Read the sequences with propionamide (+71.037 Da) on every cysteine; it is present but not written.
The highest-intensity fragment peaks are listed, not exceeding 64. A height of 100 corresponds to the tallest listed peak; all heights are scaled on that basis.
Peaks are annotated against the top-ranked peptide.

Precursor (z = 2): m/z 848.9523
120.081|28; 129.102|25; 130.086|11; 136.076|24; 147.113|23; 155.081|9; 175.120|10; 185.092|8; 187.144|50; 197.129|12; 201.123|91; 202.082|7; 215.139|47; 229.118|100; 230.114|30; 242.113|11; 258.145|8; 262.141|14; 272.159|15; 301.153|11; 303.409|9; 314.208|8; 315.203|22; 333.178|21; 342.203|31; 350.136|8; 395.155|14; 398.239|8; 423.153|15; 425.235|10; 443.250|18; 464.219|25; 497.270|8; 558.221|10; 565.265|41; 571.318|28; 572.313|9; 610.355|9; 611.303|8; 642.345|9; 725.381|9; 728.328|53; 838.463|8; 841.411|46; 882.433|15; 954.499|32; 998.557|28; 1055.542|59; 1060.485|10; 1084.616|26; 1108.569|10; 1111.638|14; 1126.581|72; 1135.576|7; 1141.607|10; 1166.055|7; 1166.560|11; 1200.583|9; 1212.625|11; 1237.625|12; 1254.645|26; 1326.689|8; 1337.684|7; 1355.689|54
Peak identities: y1-H2O = 129.102, y1-NH3 = 130.086, Y immonium = 136.076, y1 = 147.113, internal IT-CO = 187.144, internal IT-H2O = 197.129, a2 = 201.123, internal IT = 215.139, b2 = 229.118, internal TQ = 230.114, y2 = 262.141, internal TQA = 301.153, a3 = 314.208, y3 = 333.178, b3 = 342.203, b4-H2O = 425.235, b4 = 443.250, y4 = 464.219, y5 = 565.265, b6 = 642.345, b7-H2O = 725.381, y6 = 728.328, b8-H2O = 838.463, y7 = 841.411, y8 = 954.499, y9 = 1055.542, y10-H2O = 1108.569, y10 = 1126.581, y11-NH3 = 1237.625, y11 = 1254.645, y12-H2O = 1337.684, y12 = 1355.689
Potential peptides: {"DLITQATLLYTMADK": 0.99}
Mods: none
Molecular formula: C75H125N17O25S
Backbone bonds with an ion: 13 of 14
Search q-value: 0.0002
Source protein: RNA polymerase-associated protein CTR9 homolog (CTR9, Q6PD62)
Protein positions: 108-122
Organism: Homo sapiens
Residues the ladder does not order: D1-L2

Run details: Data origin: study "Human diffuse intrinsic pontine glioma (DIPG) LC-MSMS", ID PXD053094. Taxon: Homo sapiens. The sample: material: anti-Flag immunoprecipitate from whole-cell lysate; extract: Flag affinity pull-down, SDS-PAGE gel bands. The peptides come from proteins digested with trypsin. Instrument = Q Exactive HF; fragmentation = HCD.